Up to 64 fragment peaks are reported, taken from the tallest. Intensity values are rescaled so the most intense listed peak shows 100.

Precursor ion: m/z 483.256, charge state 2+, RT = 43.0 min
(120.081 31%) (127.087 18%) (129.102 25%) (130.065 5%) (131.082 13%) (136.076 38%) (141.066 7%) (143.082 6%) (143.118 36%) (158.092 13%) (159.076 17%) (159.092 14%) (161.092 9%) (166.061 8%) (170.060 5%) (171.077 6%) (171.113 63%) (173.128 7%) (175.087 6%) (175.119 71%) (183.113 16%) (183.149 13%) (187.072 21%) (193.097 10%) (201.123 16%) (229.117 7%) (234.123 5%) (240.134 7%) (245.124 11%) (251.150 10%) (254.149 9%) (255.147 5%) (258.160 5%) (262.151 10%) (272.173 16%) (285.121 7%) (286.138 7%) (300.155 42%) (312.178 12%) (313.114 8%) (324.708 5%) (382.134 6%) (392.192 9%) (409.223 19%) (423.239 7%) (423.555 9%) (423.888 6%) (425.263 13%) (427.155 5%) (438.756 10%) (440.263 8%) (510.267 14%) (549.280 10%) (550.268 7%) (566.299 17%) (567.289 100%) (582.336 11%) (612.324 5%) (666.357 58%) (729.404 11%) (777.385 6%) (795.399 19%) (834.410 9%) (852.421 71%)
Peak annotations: 175.119 [y1]; 262.151 [y2]; 409.223 [y3]; 510.267 [y4]; 567.289 [y5]; 666.357 [y6]; 795.399 [y7]; 852.421 [y8]; 171.113 [b2]; 300.155 [b3]; 158.092 [y1-NH3]; 245.124 [y2-NH3]; 392.192 [y3-NH3]; 549.280 [y5-H2O]; 550.268 [y5-NH3]; 777.385 [y7-H2O]; 834.410 [y8-H2O]; 143.118 [a2]; 131.082 [internal-GT-CO]; 141.066 [internal-GT-H2O]; 159.076 [internal-GT]; 187.072 [internal-GE]; 201.123 [internal-EV-CO]; 229.117 [internal-EV]; 286.138 [internal-GEV]; 120.081 [F immonium]
Possible sequences:
* LGEVGTFSR (prob. 99%)
Calculated monoisotopic mass: 964.4978 Da
Matched intensity: 64%
Bonds covered: 8 of 8
Source protein: Proteasome 26S non-ATPase subunit 3 (PTSG_02100, F2U2M6)
Position in protein: 331-339
Observed mass: 964.497 Da
Order taken from the database: none

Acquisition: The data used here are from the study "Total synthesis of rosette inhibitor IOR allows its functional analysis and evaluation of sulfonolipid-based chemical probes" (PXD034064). Enzyme: trypsin.